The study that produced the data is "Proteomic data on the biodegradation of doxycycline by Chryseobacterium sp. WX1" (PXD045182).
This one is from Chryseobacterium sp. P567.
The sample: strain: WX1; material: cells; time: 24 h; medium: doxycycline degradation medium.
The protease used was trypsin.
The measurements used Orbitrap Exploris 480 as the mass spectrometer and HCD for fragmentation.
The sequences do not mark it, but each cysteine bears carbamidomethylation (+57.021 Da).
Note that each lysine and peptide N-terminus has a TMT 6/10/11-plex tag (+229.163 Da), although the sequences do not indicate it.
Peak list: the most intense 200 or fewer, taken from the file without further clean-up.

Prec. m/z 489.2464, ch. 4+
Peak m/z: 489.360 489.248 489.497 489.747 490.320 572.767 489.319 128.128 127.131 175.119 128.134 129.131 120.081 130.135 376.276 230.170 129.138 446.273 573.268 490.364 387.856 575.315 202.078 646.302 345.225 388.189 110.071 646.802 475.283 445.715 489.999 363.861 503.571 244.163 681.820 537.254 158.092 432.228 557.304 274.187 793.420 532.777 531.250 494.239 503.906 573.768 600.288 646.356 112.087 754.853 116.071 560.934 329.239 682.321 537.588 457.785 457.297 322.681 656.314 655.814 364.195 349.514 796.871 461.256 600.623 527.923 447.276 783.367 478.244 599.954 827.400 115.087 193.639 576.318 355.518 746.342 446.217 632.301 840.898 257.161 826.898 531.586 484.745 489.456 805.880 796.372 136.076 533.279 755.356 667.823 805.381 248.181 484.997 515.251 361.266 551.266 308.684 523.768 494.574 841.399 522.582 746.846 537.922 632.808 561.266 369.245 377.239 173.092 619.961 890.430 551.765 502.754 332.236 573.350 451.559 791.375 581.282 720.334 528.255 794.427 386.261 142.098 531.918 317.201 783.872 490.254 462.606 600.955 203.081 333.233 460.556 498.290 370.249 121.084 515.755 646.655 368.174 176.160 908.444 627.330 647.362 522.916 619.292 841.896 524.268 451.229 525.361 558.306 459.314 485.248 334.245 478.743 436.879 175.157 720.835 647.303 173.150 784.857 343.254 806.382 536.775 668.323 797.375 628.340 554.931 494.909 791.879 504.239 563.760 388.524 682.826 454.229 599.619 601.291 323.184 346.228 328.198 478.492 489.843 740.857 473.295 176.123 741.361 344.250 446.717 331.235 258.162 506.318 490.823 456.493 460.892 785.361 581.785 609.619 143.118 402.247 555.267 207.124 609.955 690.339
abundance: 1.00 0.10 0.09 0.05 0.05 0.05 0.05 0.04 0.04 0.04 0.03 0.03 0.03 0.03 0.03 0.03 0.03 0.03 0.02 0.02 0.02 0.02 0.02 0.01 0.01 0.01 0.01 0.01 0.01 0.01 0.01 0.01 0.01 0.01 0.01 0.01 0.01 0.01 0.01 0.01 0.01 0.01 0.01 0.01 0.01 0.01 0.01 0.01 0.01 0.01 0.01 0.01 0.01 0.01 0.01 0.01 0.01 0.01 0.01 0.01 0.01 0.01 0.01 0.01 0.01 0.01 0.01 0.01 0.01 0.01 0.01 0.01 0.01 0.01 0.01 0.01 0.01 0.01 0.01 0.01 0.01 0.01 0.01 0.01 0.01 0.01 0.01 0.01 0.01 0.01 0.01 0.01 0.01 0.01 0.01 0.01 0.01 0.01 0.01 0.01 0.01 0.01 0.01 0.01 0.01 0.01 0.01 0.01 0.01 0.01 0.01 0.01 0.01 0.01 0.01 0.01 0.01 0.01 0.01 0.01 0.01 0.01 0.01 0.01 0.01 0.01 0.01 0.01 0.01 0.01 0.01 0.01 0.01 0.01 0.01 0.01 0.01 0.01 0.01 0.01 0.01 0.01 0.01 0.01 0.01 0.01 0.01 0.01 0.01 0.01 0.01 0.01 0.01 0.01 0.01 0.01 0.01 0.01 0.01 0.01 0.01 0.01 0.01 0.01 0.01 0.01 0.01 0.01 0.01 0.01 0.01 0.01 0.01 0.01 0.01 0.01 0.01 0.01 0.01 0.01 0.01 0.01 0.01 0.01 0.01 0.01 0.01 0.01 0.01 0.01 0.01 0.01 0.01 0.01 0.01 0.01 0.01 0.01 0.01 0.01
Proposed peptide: REEMDRDFAETAVR
Reliability: very high, 99%
Modified residues: only the fixed ones
Elemental formula: C78[13C]4H133N24[15N]O28S
Mass error: -0.6 ppm
Measured neutral mass: 1952.956 Da
Order not shown by the fragments: M4-D5
Fragment ions:
- immonium R-NH3, 112.087
- immonium F, 120.081
- immonium F isotope, 121.084
- reporter, 127.131
- reporter, 128.128
- reporter, 128.134
- reporter, 129.131
- reporter, 129.138
- reporter, 130.135
- y1-NH3+, 158.092
- int. TA, 173.092
- y1+, 175.119
- y1+ isotope, 176.123
- b1++, 193.639
- cleaved tag, 230.170
- y2-NH3+, 257.161
- y2-NH3+ isotope, 258.162
- y2+, 274.187
- b3++, 322.681
- b3++ isotope, 323.184
- y3-NH3+, 328.198
- y3+, 345.225
- y3+ isotope, 346.228
- b6+++, 349.514
- y9+++, 355.518
- b7+++, 387.856
- b7+++ isotope, 388.189
- b7+++ 2nd isotope, 388.524
- b8+++, 436.879
- b5++, 445.715
- b5++ isotope, 446.217
- y4+, 446.273
- b5++ 2nd isotope, 446.717
- y4+ isotope, 447.276
- b9+++, 460.556
- b9+++ isotope, 460.892
- precursor-H2O++++, 484.745
- precursor-H2O++++ isotope, 484.997
- precursor-H2O++++ 2nd isotope, 485.248
- precursor++++, 489.248
- b2-NH3+, 498.290
- b10+++, 503.571
- b10+++ isotope, 503.906
- b10+++ 2nd isotope, 504.239
- b6-NH3++, 515.251
- b6-NH3++ isotope, 515.755
- b6++, 523.768
- b6++ isotope, 524.268
- y9++, 532.777
- y9++ isotope, 533.279
- b11+++, 537.254
- b11+++ isotope, 537.588
- b11+++ 2nd isotope, 537.922
- y5-H2O+, 557.304
- y5-H2O+ isotope, 558.306
- b12+++, 560.934
- b12+++ isotope, 561.266
- b7-NH3++, 572.767
- b7-NH3++ isotope, 573.268
- b7-NH3++ 2nd isotope, 573.768
- y5+, 575.315
- y5+ isotope, 576.318
- b7++, 581.282
- b7++ isotope, 581.785
- b3-NH3+, 627.330
- b8-NH3++, 646.302
- y6+, 646.356
- b8-NH3++ isotope, 646.802
- b8-NH3++ 2nd isotope, 647.303
- y11++, 655.814
- y11++ isotope, 656.314
- b9-NH3++, 681.820
- b9-NH3++ isotope, 682.321
- b9-NH3++ 2nd isotope, 682.826
- b9++, 690.339
- y12++, 720.334
- y12++ isotope, 720.835
- b10-NH3++, 746.342
- b10-NH3++ isotope, 746.846
- b10++, 754.853
- b10++ isotope, 755.356
- y13++, 784.857
- y13++ isotope, 785.361
- y7+, 793.420
- y7+ isotope, 794.427
- b11-H2O++, 796.372
- b11-NH3++, 796.871
- b11-NH3++ isotope, 797.375
- b11++, 805.381
- b11++ isotope, 805.880
- b11++ 2nd isotope, 806.382
- b12++, 840.898
- b12++ isotope, 841.399
- b12++ 2nd isotope, 841.896
- b5+, 890.430
- y8+, 908.444